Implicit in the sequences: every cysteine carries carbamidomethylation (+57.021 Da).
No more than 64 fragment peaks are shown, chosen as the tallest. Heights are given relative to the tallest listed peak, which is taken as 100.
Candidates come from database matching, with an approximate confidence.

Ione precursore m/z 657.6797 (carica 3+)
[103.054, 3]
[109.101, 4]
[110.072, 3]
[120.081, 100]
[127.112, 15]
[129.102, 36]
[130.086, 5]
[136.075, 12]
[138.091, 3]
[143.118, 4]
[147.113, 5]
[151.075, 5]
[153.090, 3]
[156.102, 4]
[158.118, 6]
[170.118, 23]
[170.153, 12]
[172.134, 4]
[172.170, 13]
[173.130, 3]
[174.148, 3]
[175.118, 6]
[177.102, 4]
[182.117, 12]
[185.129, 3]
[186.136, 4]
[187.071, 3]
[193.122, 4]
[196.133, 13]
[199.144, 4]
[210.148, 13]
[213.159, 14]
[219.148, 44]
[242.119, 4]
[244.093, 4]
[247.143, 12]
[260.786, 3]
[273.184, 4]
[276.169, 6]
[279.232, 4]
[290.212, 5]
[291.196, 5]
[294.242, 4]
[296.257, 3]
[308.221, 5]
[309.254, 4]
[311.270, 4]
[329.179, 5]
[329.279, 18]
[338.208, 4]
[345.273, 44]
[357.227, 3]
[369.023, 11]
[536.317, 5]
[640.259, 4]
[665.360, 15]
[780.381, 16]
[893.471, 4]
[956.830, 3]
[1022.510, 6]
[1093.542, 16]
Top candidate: FVADGIFKAELN[+0.9840]EFLTR
Certainty: 0.99
Other contenders: none
PTMs: deamidation on N12
Formula: C92H139N21O27
Calculated monoisotopic mass: 1970.0149 Da
Precursor error: +1.2 ppm
Explained intensity: 39%
Bonds covered: 9 of 16
Organism: Homo sapiens
Identified fragments: 120.081 -> imm(F), 219.148 -> a2, 1093.542 -> y9, 780.381 -> y6, 665.360 -> y5, 247.143 -> b2, 175.118 -> y1, 276.169 -> y2, 1022.510 -> y8, 329.179 -> internal KAE, 536.317 -> y4, 244.093 -> internal ADG, 893.471 -> y7

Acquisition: Species of origin: Homo sapiens. Conditions of this sample: strain: primary human umbilical vein endothelial cells (HUVEC); material: cells; extract: nuclear protein fraction; treatment: untreated control; method: Q Exactive, data-dependent label-free. Enzymatic digestion was performed using trypsin. Fragment ions were generated by HCD.